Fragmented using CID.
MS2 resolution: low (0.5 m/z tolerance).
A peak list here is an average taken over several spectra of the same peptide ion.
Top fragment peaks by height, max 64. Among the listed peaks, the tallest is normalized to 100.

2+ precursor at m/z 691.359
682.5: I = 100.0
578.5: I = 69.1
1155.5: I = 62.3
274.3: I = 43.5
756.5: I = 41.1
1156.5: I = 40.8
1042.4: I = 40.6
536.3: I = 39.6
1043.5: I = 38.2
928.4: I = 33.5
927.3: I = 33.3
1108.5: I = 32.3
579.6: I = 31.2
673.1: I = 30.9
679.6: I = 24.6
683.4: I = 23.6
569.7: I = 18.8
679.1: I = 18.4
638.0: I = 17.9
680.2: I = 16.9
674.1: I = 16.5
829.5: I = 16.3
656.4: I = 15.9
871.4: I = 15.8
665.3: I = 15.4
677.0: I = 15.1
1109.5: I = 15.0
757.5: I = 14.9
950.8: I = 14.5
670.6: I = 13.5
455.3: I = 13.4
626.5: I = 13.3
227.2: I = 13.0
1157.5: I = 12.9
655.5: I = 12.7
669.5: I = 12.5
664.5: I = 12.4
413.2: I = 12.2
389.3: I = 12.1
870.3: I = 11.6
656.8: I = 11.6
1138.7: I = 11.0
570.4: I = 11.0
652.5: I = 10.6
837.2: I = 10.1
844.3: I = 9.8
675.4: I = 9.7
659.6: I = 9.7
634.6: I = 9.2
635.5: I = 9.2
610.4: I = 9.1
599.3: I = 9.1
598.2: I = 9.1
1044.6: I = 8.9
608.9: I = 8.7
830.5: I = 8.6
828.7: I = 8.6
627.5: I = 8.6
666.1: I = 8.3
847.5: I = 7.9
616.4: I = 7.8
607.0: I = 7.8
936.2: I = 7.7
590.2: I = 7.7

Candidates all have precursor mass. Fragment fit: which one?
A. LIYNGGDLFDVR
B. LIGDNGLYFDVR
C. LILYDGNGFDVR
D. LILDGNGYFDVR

Answer: D
Matched b and y ions per candidate: 8 for A, 10 for B, 10 for C and 15 for D.

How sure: 0.99
Fragment assignments: 274.3 -> y(2) | 389.3 -> y(3) | 536.3 -> y(4) | 756.5 -> y(6) | 870.3 -> y(7) | 927.3 -> y(8) | 1042.4 -> y(9) | 1155.5 -> y(10) | 578.5 -> y(10)²⁺ | 227.2 -> b(2) | 455.3 -> b(4) | 1108.5 -> b(10) | 665.3 -> b(7)-H2O | 829.5 -> b(8)-NH3 | 682.5 -> p-H2O²⁺ | 757.5 -> y(6)+i | 830.5 -> b(8)-NH3+i | 1109.5 -> b(10)+i | 1156.5 -> y(10)+i